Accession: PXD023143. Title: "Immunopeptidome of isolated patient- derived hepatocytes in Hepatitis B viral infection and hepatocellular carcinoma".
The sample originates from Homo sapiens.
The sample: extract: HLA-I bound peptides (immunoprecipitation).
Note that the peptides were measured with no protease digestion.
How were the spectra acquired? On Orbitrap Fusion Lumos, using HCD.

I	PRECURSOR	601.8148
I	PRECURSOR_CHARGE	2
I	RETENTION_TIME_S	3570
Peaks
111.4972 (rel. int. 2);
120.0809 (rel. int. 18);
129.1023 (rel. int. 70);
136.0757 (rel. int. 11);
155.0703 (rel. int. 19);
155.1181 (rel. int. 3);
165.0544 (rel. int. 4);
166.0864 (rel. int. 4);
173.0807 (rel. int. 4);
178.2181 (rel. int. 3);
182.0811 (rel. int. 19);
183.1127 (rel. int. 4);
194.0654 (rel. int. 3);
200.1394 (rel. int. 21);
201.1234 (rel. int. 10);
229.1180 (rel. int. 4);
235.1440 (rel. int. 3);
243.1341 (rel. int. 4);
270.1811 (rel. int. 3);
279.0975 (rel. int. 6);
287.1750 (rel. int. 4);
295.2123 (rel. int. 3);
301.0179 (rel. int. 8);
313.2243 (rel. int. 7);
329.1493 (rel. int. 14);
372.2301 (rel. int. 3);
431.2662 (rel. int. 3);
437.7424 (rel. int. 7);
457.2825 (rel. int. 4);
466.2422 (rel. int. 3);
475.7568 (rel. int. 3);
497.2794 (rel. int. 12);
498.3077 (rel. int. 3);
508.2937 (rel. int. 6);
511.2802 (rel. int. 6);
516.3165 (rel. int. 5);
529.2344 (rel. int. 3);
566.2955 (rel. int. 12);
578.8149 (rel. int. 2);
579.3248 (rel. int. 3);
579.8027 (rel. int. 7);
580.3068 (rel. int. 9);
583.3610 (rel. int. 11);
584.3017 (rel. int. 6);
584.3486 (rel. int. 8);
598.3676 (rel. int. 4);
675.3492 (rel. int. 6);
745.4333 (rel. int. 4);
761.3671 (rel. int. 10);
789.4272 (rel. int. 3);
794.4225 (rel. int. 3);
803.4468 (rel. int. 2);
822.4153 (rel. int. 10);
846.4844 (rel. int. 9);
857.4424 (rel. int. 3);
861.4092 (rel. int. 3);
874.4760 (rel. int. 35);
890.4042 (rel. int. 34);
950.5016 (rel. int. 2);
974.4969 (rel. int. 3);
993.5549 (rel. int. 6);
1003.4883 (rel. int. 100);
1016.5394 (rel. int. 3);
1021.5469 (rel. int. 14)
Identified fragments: 182.0811 y1 | 329.1493 y2 | 761.3671 y5 | 890.4042 y6 | 1003.4883 y7 | 566.2955 y8(2+) | 200.1394 b2 | 313.2243 b3 | 598.3676 b5 | 745.4333 b6 | 874.4760 b7 | 437.7424 b7(2+) | 1021.5469 b8 | 511.2802 b8(2+) | 183.1127 b2-NH3 | 295.2123 b3-H2O | 846.4844 a7 | 993.5549 a8 | 243.1341 int(IE) | 120.0809 immonium F | 136.0757 immonium Y
Leading candidate: AKIERFEFY
Probability: 99%
Mods: none | Molecular formula: C58H83N13O15 | Theoretical neutral mass: 1201.6132 Da | Precursor mass error: +1.6 ppm | Matched intensity: 55% | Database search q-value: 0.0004 | From protein: Fucose mutarotase (FUOM, A2VDF0) | Species: Homo sapiens | Measured neutral mass: 1201.615 Da | Residues the ladder does not order: none